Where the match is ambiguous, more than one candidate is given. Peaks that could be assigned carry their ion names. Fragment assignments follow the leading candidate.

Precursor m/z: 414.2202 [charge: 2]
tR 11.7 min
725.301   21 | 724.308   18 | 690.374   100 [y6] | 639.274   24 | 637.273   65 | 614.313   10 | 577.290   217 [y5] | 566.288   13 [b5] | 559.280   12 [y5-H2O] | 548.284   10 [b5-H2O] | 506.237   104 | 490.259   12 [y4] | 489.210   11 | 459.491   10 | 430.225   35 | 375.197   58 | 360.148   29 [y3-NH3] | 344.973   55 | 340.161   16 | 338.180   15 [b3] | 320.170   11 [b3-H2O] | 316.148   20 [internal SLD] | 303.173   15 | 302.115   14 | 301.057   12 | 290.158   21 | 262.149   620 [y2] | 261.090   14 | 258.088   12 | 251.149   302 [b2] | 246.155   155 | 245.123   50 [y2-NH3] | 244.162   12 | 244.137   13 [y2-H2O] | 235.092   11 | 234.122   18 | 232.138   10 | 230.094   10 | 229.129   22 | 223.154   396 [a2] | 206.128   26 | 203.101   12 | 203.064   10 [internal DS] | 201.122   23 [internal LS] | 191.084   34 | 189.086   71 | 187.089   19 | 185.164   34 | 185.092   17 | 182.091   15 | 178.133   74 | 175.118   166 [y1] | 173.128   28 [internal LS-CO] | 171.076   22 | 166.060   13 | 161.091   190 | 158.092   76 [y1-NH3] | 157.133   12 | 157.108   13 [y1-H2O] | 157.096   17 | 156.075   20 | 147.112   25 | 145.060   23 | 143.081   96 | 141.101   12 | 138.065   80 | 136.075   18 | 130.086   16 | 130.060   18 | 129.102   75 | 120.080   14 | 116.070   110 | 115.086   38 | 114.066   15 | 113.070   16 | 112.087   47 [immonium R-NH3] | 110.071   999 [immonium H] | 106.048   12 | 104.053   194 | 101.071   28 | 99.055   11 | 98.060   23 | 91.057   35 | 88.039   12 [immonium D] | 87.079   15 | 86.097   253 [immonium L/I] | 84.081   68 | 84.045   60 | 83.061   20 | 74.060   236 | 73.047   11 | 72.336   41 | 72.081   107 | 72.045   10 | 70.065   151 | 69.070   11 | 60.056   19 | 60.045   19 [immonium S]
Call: HLSLDSR
Estimated confidence: 0.99
Modified residues: none
Elemental formula: C34H58N12O12
Monoisotopic mass: 826.4297 Da
Cleavages seen: 5 of 6
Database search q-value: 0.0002
Protein: UDP-N-acetylmuramoyl-tripeptide--D-alanyl-D-alanine ligase (murF, A0A0K2G873)
Protein's organism: Nitrospira moscoviensis
Residues whose order the peaks leave open: L4-D5
Likely interfering peptide: TSMMEAR, charge 2, m/z 413.18; its peaks: 189.086 (b2), 246.155 (y2), 375.197 (y3), 506.237 (y4), 637.273 (y5), 724.308 (y6)

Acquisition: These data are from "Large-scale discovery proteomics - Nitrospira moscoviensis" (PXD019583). The sample is from Nitrospira moscoviensis. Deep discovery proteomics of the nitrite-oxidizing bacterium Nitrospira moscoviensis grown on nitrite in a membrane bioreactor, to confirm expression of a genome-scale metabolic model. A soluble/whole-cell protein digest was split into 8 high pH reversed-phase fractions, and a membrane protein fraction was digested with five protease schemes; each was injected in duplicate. Digestion: trypsin. Spectrometer: Q Exactive.